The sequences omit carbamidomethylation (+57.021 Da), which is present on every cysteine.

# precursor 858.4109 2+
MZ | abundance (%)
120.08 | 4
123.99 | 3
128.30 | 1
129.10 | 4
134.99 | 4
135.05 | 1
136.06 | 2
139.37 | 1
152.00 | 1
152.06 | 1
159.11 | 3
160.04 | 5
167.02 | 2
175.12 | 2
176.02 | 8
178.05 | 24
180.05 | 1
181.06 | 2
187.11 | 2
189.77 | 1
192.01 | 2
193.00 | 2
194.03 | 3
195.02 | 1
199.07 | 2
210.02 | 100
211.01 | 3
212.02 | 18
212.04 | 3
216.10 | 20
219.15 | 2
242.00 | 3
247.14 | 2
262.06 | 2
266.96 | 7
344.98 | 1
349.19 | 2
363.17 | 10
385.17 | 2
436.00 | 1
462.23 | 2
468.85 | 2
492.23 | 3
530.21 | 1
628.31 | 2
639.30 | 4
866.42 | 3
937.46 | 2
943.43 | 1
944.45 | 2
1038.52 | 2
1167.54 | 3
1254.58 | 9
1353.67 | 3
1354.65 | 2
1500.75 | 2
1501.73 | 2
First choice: SQFVSETANLFTDEK
Certainty: secure, 99%
Not ruled out: none
Formula: C75H114N18O28
Calculated monoisotopic mass: 1714.8050 Da
Share of listed intensity explained: 23%
Bonds covered: 9 of 14
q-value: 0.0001
Protein match: Symplekin (Sym, Q8MSU4)
Protein positions: 8-22
Protein's organism: Drosophila melanogaster
Neutral mass: 1714.807 Da
Annotated peaks:
mz,ion
120.08,immonium F
129.10,y(1)-H2O
199.07,b(2)-NH3
216.10,b(2)
363.17,b(3)
462.23,b(4)
492.23,y(4)
639.30,y(5)
866.42,y(7)
937.46,y(8)
1038.52,y(9)
1167.54,y(10)
1254.58,y(11)
1353.67,y(12)
1500.75,y(13)

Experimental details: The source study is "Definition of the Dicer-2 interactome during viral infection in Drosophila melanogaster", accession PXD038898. Species sampled: Drosophila melanogaster. Recorded for this sample: material: whole adult flies; extract: anti-GFP immunoprecipitate. Digest: trypsin. MS used: Q Exactive.